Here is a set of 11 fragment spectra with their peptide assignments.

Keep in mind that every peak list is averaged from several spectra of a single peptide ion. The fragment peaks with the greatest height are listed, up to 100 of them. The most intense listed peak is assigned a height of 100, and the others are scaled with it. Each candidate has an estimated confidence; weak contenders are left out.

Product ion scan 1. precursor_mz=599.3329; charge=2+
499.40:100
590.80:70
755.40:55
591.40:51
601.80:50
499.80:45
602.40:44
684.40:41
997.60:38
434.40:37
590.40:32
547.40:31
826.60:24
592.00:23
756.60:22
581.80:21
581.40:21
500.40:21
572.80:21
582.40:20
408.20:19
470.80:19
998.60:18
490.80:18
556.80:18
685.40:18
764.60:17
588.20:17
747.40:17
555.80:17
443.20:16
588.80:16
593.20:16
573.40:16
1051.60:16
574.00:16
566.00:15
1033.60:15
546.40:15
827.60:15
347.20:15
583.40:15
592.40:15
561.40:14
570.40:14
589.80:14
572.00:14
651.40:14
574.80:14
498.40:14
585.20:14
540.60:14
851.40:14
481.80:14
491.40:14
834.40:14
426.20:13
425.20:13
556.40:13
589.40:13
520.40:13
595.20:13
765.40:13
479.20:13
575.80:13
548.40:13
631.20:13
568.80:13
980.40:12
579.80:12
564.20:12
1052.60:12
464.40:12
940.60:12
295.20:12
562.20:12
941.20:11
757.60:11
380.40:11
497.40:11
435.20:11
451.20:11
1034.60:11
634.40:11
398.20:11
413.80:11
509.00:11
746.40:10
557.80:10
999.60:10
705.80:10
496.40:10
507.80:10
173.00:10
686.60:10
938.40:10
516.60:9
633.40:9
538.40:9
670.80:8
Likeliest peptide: SLGNAAHLSSIK, 0.99
Explained peaks:
347.20: y3
434.40: y4
547.40: y5
684.40: y6
755.40: y7
826.60: y8
940.60: y9
997.60: y10
499.40: y10++
443.20: b5
651.40: b7
764.60: b8
851.40: b9
938.40: b10
1051.60: b11
425.20: b5-H2O
426.20: b5-NH3
633.40: b7-H2O
746.40: b8-H2O
747.40: b8-NH3
1033.60: b11-H2O
590.80: p-H2O++
435.20: y4 M+1
548.40: y5 M+1
685.40: y6 M+1
756.60: y7 M+1
827.60: y8 M+1
998.60: y10 M+1
1052.60: b11 M+1

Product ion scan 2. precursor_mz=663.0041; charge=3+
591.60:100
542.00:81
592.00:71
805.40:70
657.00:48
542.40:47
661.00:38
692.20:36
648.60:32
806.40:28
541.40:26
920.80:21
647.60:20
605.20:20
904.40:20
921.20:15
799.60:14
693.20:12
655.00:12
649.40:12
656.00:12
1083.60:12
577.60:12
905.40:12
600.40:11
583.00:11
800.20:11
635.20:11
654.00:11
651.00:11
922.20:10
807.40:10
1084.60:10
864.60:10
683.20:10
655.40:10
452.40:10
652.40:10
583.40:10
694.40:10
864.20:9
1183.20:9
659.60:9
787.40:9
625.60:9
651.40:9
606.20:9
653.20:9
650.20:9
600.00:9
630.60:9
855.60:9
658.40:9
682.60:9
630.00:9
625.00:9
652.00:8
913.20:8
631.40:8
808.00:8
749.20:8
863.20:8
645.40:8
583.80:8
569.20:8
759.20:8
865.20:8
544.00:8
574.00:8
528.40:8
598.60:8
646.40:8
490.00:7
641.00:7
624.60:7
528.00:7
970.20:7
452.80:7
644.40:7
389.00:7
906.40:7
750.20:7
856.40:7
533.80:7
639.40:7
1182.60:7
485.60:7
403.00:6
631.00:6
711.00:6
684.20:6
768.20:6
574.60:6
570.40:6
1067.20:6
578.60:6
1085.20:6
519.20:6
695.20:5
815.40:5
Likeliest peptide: VENQEGAQNLVISDTELK, 0.99
Explained peaks:
605.20: y5
692.20: y6
805.40: y7
904.40: y8
452.80: y8++
630.60: y11++
970.20: b9
485.60: b9++
542.00: b10++
1182.60: b11
591.60: b11++
648.60: b12++
749.20: b14++
864.60: b16++
920.80: b17++
606.20: y5 M+1
693.20: y6 M+1
806.40: y7 M+1
905.40: y8 M+1

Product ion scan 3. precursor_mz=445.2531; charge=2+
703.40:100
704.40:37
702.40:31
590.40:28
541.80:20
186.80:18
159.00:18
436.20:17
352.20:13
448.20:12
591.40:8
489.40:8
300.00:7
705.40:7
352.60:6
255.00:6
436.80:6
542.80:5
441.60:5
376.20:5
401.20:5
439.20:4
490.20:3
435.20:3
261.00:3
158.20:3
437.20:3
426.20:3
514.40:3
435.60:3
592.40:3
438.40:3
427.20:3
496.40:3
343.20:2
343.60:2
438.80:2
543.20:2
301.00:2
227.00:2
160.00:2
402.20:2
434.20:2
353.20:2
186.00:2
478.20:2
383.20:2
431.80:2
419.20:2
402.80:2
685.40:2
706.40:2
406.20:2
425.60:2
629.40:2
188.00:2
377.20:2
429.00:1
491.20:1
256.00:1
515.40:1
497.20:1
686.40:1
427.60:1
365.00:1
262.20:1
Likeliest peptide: SVITLDGGK, 0.99
Explained peaks:
261.00: y3
376.20: y4
489.40: y5
590.40: y6
703.40: y7
352.20: y7++
401.20: b4
514.40: b5
496.40: b5-H2O
159.00: a2
436.20: p-H2O++
377.20: y4 M+1
490.20: y5 M+1
515.40: b5 M+1
591.40: y6 M+1
704.40: y7 M+1

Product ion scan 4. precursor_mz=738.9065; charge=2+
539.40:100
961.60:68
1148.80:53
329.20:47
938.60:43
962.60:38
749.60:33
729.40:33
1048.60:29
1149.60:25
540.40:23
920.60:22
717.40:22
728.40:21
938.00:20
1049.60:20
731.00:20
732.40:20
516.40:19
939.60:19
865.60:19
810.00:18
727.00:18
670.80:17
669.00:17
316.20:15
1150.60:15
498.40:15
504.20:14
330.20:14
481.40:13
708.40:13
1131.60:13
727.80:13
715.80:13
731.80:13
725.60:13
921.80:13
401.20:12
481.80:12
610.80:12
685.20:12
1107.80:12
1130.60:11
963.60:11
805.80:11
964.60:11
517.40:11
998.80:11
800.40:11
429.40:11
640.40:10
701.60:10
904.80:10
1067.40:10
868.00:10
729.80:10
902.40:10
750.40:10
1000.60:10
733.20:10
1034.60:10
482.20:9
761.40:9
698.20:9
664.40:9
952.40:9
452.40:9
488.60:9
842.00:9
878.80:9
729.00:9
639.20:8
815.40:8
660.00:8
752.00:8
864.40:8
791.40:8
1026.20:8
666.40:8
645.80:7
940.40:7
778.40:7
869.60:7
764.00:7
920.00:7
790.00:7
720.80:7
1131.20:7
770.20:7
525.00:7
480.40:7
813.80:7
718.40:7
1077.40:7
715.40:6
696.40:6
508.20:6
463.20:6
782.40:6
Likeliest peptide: SLDISPDPIPIPGR, 0.99
Explained peaks:
329.20: y3
539.40: y5
749.60: y7
864.40: y8
961.60: y9
1048.60: y10
525.00: y10++
316.20: b3
429.40: b4
516.40: b5
728.40: b7
938.60: b9
1148.80: b11
498.40: b5-H2O
920.60: b9-H2O
1130.60: b11-H2O
401.20: a4
540.40: y5 M+1
750.40: y7 M+1
939.60: b9 M+1
962.60: y9 M+1
1049.60: y10 M+1

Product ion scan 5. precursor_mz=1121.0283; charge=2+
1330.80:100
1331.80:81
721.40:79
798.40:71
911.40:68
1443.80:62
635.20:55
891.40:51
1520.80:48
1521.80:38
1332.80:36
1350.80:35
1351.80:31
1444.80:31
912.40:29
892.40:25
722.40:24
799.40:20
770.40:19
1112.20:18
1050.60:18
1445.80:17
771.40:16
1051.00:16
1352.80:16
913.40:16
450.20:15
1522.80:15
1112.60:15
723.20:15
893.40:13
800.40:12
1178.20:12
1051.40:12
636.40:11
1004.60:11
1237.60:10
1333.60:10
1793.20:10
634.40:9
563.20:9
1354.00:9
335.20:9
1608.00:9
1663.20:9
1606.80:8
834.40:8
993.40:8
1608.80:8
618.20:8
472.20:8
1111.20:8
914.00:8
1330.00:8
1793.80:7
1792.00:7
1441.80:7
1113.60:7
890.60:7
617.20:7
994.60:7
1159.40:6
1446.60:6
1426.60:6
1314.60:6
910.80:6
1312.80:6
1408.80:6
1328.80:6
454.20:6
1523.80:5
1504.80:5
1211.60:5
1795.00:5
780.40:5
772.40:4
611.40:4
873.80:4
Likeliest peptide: (ac)-VDSQYYLPNDIGISALDC(cam)R, 0.99
Explained peaks:
335.20: y2
450.20: y3
563.20: y4
634.40: y5
721.40: y6
834.40: y7
891.40: y8
1004.60: y9
1330.80: y12
1443.80: y13
1606.80: y14
993.40: y17++
1050.60: y18++
472.20: b4
635.20: b5
798.40: b6
911.40: b7
1237.60: b10
1350.80: b11
1520.80: b13
1792.00: b16
1312.80: y12-H2O
454.20: b4-H2O
618.20: b5-NH3
780.40: b6-H2O
770.40: a6
1112.20: p-H2O++
722.40: y6 M+1
799.40: b6 M+1
892.40: y8 M+1
912.40: b7 M+1
1331.80: y12 M+1
1351.80: b11 M+1
1444.80: y13 M+1
1521.80: b13 M+1
1608.00: y14 M+1
1793.20: b16 M+1

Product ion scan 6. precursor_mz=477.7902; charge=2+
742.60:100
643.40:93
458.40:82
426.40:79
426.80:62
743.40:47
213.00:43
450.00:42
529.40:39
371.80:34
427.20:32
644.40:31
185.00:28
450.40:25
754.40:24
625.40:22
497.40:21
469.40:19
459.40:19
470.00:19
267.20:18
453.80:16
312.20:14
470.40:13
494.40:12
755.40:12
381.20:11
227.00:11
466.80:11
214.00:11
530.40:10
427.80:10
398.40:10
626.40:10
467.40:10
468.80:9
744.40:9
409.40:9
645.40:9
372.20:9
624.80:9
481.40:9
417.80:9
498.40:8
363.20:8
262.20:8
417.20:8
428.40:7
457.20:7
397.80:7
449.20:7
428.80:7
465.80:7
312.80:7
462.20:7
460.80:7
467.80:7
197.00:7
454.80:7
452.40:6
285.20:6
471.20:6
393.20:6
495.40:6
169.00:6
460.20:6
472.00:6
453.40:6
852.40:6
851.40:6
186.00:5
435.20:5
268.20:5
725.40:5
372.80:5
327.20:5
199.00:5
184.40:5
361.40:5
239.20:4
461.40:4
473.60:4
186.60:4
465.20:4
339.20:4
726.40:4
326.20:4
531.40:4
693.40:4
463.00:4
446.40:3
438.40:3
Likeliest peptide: VLVNAPVSR, 0.99
Explained peaks:
262.20: y2
361.40: y3
458.40: y4
529.40: y5
643.40: y6
742.60: y7
371.80: y7++
312.20: b3
426.40: b4
497.40: b5
625.40: y6-H2O
409.40: b4-NH3
398.40: a4
468.80: p-H2O++
459.40: y4 M+1
498.40: b5 M+1
530.40: y5 M+1
644.40: y6 M+1
743.40: y7 M+1

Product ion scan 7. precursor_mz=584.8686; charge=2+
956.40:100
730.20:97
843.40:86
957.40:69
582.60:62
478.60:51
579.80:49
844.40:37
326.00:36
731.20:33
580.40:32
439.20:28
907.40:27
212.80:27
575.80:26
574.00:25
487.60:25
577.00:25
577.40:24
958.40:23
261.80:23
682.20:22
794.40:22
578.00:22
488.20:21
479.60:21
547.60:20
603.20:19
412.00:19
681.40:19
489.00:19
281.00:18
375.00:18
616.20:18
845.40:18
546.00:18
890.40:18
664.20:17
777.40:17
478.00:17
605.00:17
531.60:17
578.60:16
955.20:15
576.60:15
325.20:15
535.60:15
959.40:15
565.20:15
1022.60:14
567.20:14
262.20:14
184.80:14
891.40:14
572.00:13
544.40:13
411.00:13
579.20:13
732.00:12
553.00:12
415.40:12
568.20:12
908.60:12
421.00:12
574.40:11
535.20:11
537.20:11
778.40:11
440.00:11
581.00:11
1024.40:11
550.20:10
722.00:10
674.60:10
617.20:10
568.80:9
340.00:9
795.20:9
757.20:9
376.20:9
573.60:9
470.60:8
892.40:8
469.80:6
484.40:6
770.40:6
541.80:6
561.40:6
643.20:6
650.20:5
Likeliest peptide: VLIINQILDK, 0.99
Explained peaks:
261.80: y2
375.00: y3
488.20: y4
616.20: y5
730.20: y6
843.40: y7
956.40: y8
478.60: y8++
212.80: b2
326.00: b3
439.20: b4
681.40: b6
794.40: b7
907.40: b8
1022.60: b9
469.80: y8-H2O++
421.00: b4-H2O
664.20: b6-NH3
777.40: b7-NH3
890.40: b8-NH3
535.20: b5-H2O or y9++
575.80: p-H2O++
617.20: y5 M+1
731.20: y6 M+1
844.40: y7 M+1
908.60: b8 M+1
957.40: y8 M+1

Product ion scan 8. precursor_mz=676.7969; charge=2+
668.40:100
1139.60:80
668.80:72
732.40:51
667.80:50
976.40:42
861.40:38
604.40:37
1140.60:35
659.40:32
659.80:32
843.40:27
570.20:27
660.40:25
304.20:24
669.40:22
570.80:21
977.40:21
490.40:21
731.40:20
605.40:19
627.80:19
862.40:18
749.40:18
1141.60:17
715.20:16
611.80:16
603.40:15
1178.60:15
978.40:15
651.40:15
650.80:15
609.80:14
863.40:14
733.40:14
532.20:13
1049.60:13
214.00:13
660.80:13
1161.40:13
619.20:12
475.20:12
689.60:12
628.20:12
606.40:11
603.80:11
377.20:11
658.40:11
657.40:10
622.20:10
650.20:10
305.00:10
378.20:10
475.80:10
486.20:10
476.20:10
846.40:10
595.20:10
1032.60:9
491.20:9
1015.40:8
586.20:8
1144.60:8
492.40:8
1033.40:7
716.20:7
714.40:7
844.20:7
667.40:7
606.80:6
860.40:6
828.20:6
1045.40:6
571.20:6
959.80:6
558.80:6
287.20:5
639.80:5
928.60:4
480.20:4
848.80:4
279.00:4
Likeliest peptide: VNYDEQNWER, 0.99
Explained peaks:
304.20: y2
490.40: y3
604.40: y4
732.40: y5
861.40: y6
976.40: y7
1139.60: y8
214.00: b2
377.20: b3
749.40: b6
1049.60: b8
1178.60: b9
287.20: y2-NH3
586.20: y4-H2O
714.40: y5-H2O
843.40: y6-H2O
475.20: b4-NH3
603.40: b5-H2O
731.40: b6-H2O
846.40: b7-NH3
667.80: p-H2O++
491.20: y3 M+1
605.40: y4 M+1
733.40: y5 M+1
862.40: y6 M+1
977.40: y7 M+1
1140.60: y8 M+1

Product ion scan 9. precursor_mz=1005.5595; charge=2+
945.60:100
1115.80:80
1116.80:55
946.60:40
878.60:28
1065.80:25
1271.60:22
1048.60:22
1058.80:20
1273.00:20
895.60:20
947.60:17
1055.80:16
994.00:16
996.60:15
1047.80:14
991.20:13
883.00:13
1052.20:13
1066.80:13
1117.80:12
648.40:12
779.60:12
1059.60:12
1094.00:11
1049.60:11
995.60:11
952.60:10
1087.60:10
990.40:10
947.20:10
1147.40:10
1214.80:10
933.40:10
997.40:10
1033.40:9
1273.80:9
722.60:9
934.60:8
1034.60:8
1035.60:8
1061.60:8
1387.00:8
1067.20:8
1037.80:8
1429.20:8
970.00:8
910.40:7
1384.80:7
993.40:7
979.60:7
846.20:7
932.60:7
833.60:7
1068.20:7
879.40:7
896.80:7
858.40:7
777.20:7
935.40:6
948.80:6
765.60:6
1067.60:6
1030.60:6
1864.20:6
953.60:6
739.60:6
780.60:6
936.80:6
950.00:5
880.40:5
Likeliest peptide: VLAVNELGVGLPAETTEAVK, 0.90
Explained peaks:
648.40: y6
945.60: y9
1058.80: y10
1115.80: y11
1214.80: y12
1271.60: y13
1384.80: y14
739.60: b7
895.60: b9
952.60: b10
1065.80: b11
1864.20: b19
947.20: y19-H2O++
722.60: b7-NH3
779.60: b8-NH3
878.60: b9-NH3
1047.80: b11-H2O
1048.60: b11-NH3
1037.80: a11
996.60: p-H2O++
780.60: b8-NH3 M+1
879.40: b9-NH3 M+1
946.60: y9 M+1
953.60: b10 M+1
1049.60: b11-NH3 M+1
1066.80: b11 M+1
1116.80: y11 M+1

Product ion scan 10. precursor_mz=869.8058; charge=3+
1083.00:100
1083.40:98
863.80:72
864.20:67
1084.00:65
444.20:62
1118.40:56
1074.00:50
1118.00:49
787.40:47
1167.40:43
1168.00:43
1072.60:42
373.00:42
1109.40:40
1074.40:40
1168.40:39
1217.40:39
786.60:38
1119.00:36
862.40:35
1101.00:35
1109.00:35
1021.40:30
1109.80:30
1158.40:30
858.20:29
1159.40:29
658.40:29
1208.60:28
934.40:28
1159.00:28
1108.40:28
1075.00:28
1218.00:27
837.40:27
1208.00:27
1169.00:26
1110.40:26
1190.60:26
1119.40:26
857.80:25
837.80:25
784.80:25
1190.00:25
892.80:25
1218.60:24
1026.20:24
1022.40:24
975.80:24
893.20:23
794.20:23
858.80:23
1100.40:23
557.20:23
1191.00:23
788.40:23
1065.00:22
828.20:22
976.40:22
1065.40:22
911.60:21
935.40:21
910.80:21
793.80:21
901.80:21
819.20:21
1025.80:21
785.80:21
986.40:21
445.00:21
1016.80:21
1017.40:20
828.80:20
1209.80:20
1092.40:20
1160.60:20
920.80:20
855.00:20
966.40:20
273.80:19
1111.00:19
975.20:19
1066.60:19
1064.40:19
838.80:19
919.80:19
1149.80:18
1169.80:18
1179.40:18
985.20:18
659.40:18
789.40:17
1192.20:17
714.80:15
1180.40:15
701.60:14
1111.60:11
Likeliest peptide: VETLPVELPEHIASASFETLAVVR, 0.99
Explained peaks:
373.00: y3
444.20: y4
557.20: y5
658.40: y6
787.40: y7
934.40: y8
1021.40: y9
1092.40: y10
1179.40: y11
985.20: y18++
1083.40: y20++
1190.00: y22++
714.80: b13++
837.40: b16++
910.80: b17++
1118.40: b21++
1167.40: b22++
1217.40: b23++
793.80: b15++ or y22+++
788.40: y7 M+1
935.40: y8 M+1
1022.40: y9 M+1
1180.40: y11 M+1

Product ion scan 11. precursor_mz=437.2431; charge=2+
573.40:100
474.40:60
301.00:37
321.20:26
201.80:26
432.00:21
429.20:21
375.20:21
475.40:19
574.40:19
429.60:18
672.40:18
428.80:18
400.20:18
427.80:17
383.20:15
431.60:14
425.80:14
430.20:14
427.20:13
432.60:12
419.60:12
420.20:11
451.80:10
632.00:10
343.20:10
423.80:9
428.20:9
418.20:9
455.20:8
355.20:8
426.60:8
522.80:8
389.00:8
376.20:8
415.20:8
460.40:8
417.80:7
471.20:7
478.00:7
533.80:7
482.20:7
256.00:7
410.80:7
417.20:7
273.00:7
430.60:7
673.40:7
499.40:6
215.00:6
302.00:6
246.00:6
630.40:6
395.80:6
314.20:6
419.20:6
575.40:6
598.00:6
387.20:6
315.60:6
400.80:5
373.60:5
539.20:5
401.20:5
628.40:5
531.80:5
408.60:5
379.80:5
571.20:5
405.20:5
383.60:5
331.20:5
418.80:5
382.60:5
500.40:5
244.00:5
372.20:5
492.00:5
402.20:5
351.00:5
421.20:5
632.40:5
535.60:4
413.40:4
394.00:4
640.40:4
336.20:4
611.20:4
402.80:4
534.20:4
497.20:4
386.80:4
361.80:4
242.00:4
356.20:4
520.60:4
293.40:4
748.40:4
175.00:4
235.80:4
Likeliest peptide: SNVVVEAR, 0.99
Explained peaks:
375.20: y3
474.40: y4
573.40: y5
672.40: y6
301.00: b3
400.20: b4
499.40: b5
628.40: b6
383.20: b4-NH3
475.40: y4 M+1
574.40: y5 M+1
673.40: y6 M+1

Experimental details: The biological material was derived from Danio rerio. Fragmentation was carried out by CID. MS2 resolution: low (0.5 m/z tolerance).